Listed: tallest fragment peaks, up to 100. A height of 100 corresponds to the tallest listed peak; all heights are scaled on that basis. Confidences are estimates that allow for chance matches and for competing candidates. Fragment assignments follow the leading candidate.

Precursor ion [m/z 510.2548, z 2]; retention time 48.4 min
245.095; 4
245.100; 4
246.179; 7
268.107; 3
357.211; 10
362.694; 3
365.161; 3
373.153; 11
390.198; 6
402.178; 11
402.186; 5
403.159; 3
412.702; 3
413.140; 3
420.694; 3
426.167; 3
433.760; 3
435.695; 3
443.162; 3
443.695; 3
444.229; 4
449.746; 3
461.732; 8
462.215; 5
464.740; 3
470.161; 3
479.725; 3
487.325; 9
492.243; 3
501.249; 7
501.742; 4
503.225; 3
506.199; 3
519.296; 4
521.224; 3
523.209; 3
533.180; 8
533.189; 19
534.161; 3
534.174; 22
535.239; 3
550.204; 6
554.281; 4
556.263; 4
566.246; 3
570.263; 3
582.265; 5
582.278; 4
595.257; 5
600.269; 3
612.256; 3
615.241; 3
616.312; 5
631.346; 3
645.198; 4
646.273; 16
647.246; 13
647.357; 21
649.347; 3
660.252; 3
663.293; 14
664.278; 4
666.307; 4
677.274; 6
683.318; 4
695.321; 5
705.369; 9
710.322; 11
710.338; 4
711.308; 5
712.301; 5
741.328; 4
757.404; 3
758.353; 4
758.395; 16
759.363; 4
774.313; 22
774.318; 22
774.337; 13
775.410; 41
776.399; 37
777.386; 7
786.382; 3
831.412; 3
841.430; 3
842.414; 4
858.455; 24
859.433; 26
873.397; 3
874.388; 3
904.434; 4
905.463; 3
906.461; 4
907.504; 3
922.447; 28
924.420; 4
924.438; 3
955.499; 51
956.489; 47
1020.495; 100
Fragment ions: 246.179 [y2 +VK], 487.325 [y4 +LQ], 647.357 [y5 +C(+57.02)], 775.410 [y6 +Q], 922.447 [y7 +M(+15.99)], 461.732 [y7(2+)], 245.095 [b2 +PM(+15.99)], 373.153 [b3 +Q], 533.189 [b4 +C(+57.02)], 646.273 [b5 +L], 774.337 [b6 +Q], 873.397 [b7 +V], 357.211 [y3-NH3], 758.395 [y6-NH3], 858.455 [y7-CH4SO], 501.249 [prec-H2O(2+)], 501.742 [prec-NH3(2+)], 402.178 [QC(+57.02)L internal]
Proposed peptides:
1. PM(+15.99)QC(+57.02)LQVK, very strong
PTMs: oxidation on M2 and carbamidomethylation on C4 | Formula: C42H74N12O13S2 | Calculated mass: 1018.4940 Da | Share of listed intensity explained: 28% | Backbone bonds with an ion: 7 of 7 | Measured neutral mass: 1018.495 Da | Termini: one end was not made by the enzyme | Order not fixed by the main ion series: none

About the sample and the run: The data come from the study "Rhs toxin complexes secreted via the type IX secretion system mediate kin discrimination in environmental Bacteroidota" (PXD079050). The sample was taken from Chryseobacterium nematophagum. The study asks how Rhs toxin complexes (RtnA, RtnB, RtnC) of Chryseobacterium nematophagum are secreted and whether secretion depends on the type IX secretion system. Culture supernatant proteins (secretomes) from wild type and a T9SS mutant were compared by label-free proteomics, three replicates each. The sample: material: culture supernatant (secreted proteins); genotype: wild type; time: overnight culture; extract: TCA precipitation. Digestion enzyme: trypsin. MS/MS acquired on timsTOF HT.